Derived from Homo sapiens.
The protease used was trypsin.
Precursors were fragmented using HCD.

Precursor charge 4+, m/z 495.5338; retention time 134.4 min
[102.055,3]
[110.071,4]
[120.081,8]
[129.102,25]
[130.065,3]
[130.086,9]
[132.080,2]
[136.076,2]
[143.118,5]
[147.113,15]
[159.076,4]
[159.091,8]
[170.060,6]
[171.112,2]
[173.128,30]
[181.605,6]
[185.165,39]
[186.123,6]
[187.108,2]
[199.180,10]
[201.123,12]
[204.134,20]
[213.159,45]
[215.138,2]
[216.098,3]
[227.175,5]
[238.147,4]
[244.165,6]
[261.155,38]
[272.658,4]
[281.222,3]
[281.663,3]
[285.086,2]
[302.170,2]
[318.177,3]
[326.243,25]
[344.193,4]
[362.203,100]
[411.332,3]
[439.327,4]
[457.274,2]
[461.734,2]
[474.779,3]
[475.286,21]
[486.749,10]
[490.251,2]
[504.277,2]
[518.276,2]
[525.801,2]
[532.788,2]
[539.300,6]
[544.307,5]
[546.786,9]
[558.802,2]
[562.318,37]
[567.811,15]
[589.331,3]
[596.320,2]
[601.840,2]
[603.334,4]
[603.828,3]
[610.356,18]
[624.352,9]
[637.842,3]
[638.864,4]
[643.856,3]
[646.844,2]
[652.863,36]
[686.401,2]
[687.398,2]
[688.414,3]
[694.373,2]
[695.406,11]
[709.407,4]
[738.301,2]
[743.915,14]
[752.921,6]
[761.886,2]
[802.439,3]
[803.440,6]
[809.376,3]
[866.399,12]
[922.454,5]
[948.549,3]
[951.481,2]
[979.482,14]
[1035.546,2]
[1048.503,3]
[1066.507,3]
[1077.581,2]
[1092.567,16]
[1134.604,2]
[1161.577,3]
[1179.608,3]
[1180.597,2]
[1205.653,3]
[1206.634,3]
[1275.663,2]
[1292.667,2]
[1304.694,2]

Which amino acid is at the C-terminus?
It is lysine (K).

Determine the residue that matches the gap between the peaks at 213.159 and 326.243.
A residue mass of 113.084, that of leucine or isoleucine (L/I), matches the observed gap of 113.084.

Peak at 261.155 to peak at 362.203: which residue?
The spacing comes out at 101.048. That corresponds to threonine (T), residue mass 101.048.

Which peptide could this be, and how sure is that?
* VLLLKEDHEGLGISITGGK 99%

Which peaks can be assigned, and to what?
imm. E at 102.055, imm. H at 110.071, y1-H2O at 129.102, y1-NH3 at 130.086, internal GL-CO at 143.118, y1 at 147.113, internal TG at 159.076, internal GL at 171.112, internal IS-CO at 173.128, y4++ at 181.605, a2 at 185.165, y2-H2O at 186.123, y2-NH3 at 187.108, internal LL-CO at 199.180, internal IS at 201.123, y2 at 204.134, b2 at 213.159, internal IT at 215.138, internal TGG at 216.098, internal LL at 227.175, y5++ at 238.147, y3 at 261.155, y6-H2O++ at 272.658, y6++ at 281.663, internal SIT at 302.170, b3 at 326.243, y4-H2O at 344.193, y4 at 362.203, a4 at 411.332, b4 at 439.327, y5-H2O at 457.274, b8++ at 474.779, y5 at 475.286, b9++ at 539.300, y6-H2O at 544.307, b10-H2O++ at 558.802, y6 at 562.318, b10++ at 567.811, b11++ at 624.352, b12-H2O++ at 643.856, b12++ at 652.863, b13++ at 709.407, b14-H2O++ at 743.915, b14++ at 752.921, b8 at 948.549, b10 at 1134.604